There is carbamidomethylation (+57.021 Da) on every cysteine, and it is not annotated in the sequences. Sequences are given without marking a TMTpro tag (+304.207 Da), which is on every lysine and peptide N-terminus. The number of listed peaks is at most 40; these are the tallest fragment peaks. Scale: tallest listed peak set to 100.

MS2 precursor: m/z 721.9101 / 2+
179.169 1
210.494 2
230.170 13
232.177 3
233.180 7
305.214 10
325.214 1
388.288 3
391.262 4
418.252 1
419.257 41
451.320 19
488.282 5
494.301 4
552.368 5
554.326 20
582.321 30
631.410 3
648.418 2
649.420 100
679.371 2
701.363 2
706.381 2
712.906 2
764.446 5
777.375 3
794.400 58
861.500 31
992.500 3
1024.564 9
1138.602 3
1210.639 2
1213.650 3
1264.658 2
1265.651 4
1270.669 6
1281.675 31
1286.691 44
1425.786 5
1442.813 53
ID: NYPDPTK
Estimated probability: 99%
Other candidates: none
Modified residues: only the fixed ones | Molecular formula: C53[13C]14H105N11[15N]4O19 | Theoretical neutral mass: 1441.8062 Da | Explained intensity: 73% | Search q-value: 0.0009 | Protein: Isoleucine--tRNA ligase, cytoplasmic (IARS, A0A9F3QTX6) | Protein positions: 473-479 | Order taken from the database: none
Interpreted peaks:
mz,ion
305.214,cleaved tag
391.262,a1
419.257,b1
451.320,y1
552.368,y2
554.326,a2
582.321,b2
631.410,y3-H2O
649.420,y3
679.371,b3
712.906,parent-H2O++
764.446,y4
777.375,b4-NH3
794.400,b4
861.500,y5
992.500,b6
1024.564,y6
1442.813,parent

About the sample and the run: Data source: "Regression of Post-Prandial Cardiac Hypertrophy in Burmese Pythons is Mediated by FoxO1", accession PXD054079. The sample was prepared from Python bivittatus. Recorded for this sample: material: heart ventricle tissue; mixed: pooled feeding timepoints (TMT multiplex). The proteins underwent trypsin digestion. Acquisition instrument: Q Exactive HF-X. Note that fragments of known charge are reported as if singly charged.